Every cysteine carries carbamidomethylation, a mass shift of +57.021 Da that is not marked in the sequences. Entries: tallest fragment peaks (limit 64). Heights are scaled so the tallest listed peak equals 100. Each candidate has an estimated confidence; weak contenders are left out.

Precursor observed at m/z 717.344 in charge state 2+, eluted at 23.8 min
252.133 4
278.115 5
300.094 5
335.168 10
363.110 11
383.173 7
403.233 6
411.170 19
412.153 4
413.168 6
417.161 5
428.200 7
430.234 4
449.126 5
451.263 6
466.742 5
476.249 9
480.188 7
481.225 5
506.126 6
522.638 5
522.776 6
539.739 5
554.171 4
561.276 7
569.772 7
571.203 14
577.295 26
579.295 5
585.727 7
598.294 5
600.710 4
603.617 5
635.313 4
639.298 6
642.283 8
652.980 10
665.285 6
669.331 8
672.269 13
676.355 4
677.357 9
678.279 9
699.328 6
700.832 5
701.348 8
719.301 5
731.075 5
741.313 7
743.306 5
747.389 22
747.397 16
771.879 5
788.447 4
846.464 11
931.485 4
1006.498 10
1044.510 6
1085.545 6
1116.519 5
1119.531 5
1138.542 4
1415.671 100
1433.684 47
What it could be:
#1 QPAMCVAVTGTNGK | confident
Calculated mass: 1432.6803 Da
Bonds covered: 7 of 13
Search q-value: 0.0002
Organism: Caulobacter vibrioides
Neutral mass: 1432.673 Da
Order taken from the database: Q1-M4, G10-T11, N12-K14
Interpreted peaks:
b4-NH3 411.170
b4 428.200
y5 476.249
b5-NH3 571.203
y6 577.295
y7 676.355
b7-NH3 741.313
y8 747.397
y9 846.464
y10 1006.498
b11 1116.519
y11-H2O 1119.531
prec 1433.684

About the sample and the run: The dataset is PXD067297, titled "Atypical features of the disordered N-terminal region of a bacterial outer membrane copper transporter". Source species: Caulobacter vibrioides NA1000. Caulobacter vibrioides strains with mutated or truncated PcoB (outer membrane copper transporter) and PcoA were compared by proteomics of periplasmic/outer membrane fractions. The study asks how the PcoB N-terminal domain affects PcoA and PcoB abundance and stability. Sample conditions: strain: NA1000; medium: PYE. Proteins were proteolysed with trypsin. MS used: timsTOF Pro.